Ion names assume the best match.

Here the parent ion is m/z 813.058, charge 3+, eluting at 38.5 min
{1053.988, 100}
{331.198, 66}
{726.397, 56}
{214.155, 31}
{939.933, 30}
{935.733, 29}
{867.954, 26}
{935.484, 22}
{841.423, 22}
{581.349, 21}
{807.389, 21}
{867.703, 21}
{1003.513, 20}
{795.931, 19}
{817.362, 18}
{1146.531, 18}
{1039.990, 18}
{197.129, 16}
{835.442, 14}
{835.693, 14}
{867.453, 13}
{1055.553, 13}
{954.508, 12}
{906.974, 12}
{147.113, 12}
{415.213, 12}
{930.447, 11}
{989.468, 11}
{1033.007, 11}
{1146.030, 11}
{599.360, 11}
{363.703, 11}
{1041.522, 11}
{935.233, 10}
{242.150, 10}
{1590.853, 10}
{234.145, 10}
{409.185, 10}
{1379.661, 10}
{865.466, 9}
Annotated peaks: y1 = 147.113 | y2 = 234.145 | y3 = 331.198 | b7++ = 409.185 | precursor-NH3+++ = 807.389 | b7 = 817.362 | b8 = 930.447 | b15++ = 939.933 | b16++ = 989.468 | b17++ = 1053.988 | b19++ = 1146.030 | b19++ iso1 = 1146.531 | y11 = 1379.661
Sequence: RC(+57.02)TAEQALQC(+57.02)EFLRDVEPSK [90%]
Modified residues: carbamidomethylation on C2 and carbamidomethylation on C10 | Theoretical neutral mass: 2436.1526 Da | Bond coverage: 8 of 19 | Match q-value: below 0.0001 | Measured neutral mass: 2436.152 Da | Order taken from the database: R1-A7, C10-D15

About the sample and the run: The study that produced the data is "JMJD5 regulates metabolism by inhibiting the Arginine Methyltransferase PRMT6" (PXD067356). Species listed for the study: Homo sapiens and Mus musculus. The sample: genotype: JMJD5 wild type. Digestion: trypsin. Spectra were acquired by HCD fragmentation; the instrument was Orbitrap Fusion Lumos.